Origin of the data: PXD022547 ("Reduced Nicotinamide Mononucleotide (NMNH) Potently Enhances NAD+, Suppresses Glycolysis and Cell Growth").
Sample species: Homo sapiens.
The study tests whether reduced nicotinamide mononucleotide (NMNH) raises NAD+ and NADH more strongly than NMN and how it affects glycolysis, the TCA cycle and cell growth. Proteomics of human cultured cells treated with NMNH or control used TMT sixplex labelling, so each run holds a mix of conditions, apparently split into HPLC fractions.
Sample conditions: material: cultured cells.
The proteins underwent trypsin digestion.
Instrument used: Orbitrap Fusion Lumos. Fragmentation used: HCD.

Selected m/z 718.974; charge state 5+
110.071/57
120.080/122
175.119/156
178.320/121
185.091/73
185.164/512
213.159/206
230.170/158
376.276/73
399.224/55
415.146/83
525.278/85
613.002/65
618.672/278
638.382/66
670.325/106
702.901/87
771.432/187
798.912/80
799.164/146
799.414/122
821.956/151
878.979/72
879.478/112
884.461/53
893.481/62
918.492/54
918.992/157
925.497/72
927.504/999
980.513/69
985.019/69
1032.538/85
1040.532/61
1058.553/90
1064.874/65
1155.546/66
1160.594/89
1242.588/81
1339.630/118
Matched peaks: y1 +R = 175.119, y10^2+ = 638.382, y11^2+ +E = 702.901, y12^2+ +H = 771.432, y13^2+ +T = 821.956, y14^2+ +N = 878.979, y15^2+ +P = 927.504, y15^3+ = 618.672, y16^2+ +D = 985.019, y17^2+ +F = 1058.553, y19^2+ +GF = 1160.594, y24^3+ = 1032.538, y25^3+ +P = 1064.874, b2 +VL = 213.159, b4 +AD = 399.224, y15-H2O^2+ = 918.492, y15-NH3^2+ = 918.992, a2 = 185.164, int(PS) = 185.091, int(DPSD) = 415.146, H immonium = 110.071, F immonium = 120.080, intact tag = 230.170, y14^2+ isotope = 879.478
Candidates, best first:
#1 VLADPSDDTK[+229.1629]GFFDPNTHENLTYVQLLRR | 0.90
Modifications: a TMT 6/10/11-plex tag on K10 | Molecular formula: C157[13C]4H249N42[15N]O50 | Monoisotopic mass: 3589.8368 Da | Matched intensity: 74% | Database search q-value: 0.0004 | Source protein: Epiplakin (EPPK1, P58107) | Taxon: Homo sapiens